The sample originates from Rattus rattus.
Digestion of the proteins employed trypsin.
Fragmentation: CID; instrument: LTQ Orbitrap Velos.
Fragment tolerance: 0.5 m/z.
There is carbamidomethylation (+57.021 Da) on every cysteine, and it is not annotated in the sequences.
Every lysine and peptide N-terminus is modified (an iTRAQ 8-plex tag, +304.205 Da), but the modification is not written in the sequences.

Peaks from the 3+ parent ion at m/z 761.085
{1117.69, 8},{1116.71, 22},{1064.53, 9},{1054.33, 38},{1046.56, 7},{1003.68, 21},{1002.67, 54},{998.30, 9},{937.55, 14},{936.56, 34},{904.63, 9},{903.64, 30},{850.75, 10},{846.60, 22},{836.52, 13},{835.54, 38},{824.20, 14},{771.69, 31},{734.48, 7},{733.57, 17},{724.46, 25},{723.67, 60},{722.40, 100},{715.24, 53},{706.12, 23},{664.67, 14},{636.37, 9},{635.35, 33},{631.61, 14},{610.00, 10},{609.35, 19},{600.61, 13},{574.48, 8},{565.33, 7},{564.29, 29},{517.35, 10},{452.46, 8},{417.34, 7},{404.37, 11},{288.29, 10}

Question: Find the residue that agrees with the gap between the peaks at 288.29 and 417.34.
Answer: They sit 129.05 apart, and that matches glutamate (E) (residue mass 129.04).

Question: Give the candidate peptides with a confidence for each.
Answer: VLSELGVNTQTLSAM[Oxidation]EIR
Reliability: 99%

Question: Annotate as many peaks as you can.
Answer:
722.40  y6
1002.67  b7
715.24  b11-H2O++
835.54  y7
1054.33  b17++
936.56  y8
635.35  y5
771.69  b12-H2O++
903.64  b6
564.29  y4
1116.71  b8
846.60  b5
1003.68  b7 M+1
609.35  b9++
733.57  b4
937.55  y8 M+1
664.67  b10-H2O++
824.20  b13++
631.61  y11-H2O++
836.52  y7 M+1
600.61  b9-H2O++
404.37  b1
850.75  b14-H2O++
288.29  y2
517.35  b2
636.37  y5 M+1
904.63  b6 M+1
1064.53  y9
452.46  b6++
1117.69  b8 M+1
574.48  y10-H2O++
734.48  b4 M+1
565.33  y4 M+1
417.34  y3
1046.56  y9-H2O

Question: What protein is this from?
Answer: Isoleucine--tRNA ligase, mitochondrial (Iars2, A0A0G2K261, Rattus norvegicus), residues 164 to 181; it is shared, with other genes numbering 1.

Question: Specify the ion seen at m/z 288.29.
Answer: Identity of m/z 288.29: y2 - the last 2 residues (IR), charge 1+.

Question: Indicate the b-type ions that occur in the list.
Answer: b1, b2, b4, b5, b6, b7, b8, b9, b13 and b17.

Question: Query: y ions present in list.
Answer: y2, y3, y4, y5, y6, y7, y8 and y9.